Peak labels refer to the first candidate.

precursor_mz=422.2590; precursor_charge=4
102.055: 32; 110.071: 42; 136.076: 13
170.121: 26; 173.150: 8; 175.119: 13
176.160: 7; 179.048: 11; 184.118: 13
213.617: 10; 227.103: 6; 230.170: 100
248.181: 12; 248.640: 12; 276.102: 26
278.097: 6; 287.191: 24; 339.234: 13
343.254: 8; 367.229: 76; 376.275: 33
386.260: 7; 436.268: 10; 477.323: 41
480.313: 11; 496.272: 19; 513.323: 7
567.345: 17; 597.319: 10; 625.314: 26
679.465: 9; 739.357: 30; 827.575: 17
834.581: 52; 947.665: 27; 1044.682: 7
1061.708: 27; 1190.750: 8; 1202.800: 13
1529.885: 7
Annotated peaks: 230.170 [cleaved tag], 367.229 [b1], 834.581 [y3], 110.071 [immonium H], 477.323 [y2], 376.275 [y1], 102.055 [immonium E], 739.357 [b4], 1061.708 [y5], 947.665 [y4], 625.314 [b3], 496.272 [b2], 339.234 [a1], 184.118 [b1(2+)], 248.640 [b2(2+)], 597.319 [a3], 1190.750 [y6], 1044.682 [y5-17]
Best candidate: [TMT6plex]-HEENLK[TMT6plex]TK[TMT6plex] (0.99)
Mods: a TMT 6/10/11-plex tag on the N-terminus, a TMT 6/10/11-plex tag on K6 and a TMT 6/10/11-plex tag on K8; Formula: C66[13C]12H131N16[15N]3O21; Monoisotopic mass: 1685.0081 Da; Precursor mass error: -0.7 ppm; Share of listed intensity explained: 68%; Organism: Homo sapiens; Residues the ladder does not order: none

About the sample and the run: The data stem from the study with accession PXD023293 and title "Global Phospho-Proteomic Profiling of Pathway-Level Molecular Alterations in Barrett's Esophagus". Sampled organism(s): Homo sapiens. Recorded for this sample: material: esophageal biopsy; multiplexed: Barrett's esophagus, paired adjacent normal and non-Barrett's control biopsies. The digest was prepared with trypsin. MS used: Q Exactive HF-X. These are deconvoluted peaks, so an ion of higher charge, the precursor included, can appear at its 1+ m/z.